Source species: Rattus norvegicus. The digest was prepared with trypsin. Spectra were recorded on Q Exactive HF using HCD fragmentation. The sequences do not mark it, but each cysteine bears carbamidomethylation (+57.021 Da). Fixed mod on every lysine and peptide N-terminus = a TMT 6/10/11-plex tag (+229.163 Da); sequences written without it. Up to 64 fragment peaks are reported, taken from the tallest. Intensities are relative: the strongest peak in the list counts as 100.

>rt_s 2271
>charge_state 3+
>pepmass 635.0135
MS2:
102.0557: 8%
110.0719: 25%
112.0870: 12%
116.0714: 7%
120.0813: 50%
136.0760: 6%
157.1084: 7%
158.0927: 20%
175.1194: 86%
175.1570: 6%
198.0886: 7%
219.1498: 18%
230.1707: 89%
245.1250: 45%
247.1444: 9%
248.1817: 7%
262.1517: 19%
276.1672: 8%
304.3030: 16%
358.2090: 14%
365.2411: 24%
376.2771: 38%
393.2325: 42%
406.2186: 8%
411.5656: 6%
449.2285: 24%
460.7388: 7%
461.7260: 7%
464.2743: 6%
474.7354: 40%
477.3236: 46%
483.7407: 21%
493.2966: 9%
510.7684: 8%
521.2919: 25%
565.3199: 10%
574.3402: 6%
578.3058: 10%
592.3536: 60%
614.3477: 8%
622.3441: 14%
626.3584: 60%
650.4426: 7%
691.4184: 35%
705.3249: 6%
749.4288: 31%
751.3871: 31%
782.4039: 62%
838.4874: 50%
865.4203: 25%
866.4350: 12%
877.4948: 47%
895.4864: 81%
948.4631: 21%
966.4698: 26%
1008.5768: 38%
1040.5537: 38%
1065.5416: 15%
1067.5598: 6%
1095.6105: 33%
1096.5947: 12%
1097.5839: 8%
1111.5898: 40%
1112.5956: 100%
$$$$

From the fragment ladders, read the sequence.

Precursor record: m/z 635.0135 | charge 3+ | neutral mass 1902.019 Da.

y ladder (C-terminus first), start = water + proton (19.018):
y1 376.2771: +357.2593 = K(+229.16)
y2 477.3236: +101.0465 = T
y3 592.3536: +115.0300 = D
y4 691.4184: +99.0648 = V
y5 838.4874: +147.0690 = F
Gap between the last y ion and the whole peptide (MH+): 1064.54 = a gap, not read here

Reading from the N-terminal end, the b series starts at a proton (1.007):
b1 393.2325: +392.2252 = Y with the terminal +229.16
b2 464.2743: +71.0418 = A
b3 565.3199: +101.0456 = T
b4 622.3441: +57.0242 = G
b5 751.3871: +129.0430 = E
b6 865.4203: +114.0332 = N
b7 966.4698: +101.0495 = T
b8 1065.5416: +99.0718 = V

Spectrum assigned to YATGENTVFVDTK (calc. 1902.014 Da).

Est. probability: 99%
Annotated peaks: 230.1707 = cleaved tag, 592.3536 = y3+, 120.0813 = F immonium, 838.4874 = y5+, 477.3236 = y2+, 393.2325 = b1+, 376.2771 = y1+, 691.4184 = y4+, 751.3871 = b5+, 966.4698 = b7+, 865.4203 = b6+, 365.2411 = a1+, 948.4631 = b7-H2O+, 1065.5416 = b8+, 622.3441 = b4+, 565.3199 = b3+, 102.0557 = E immonium, 136.0760 = Y immonium, 464.2743 = b2+, 574.3402 = y3-H2O+
Looks chimeric with: YQGGFLISR (2+), giving 175.1194 = y1+, 262.1517 = y2+, 521.2919 = b2+, 749.4288 = y7+, 782.4039 = b5+, 877.4948 = y8+, 895.4864 = b6+, 1008.5768 = b7+, 1095.6105 = b8+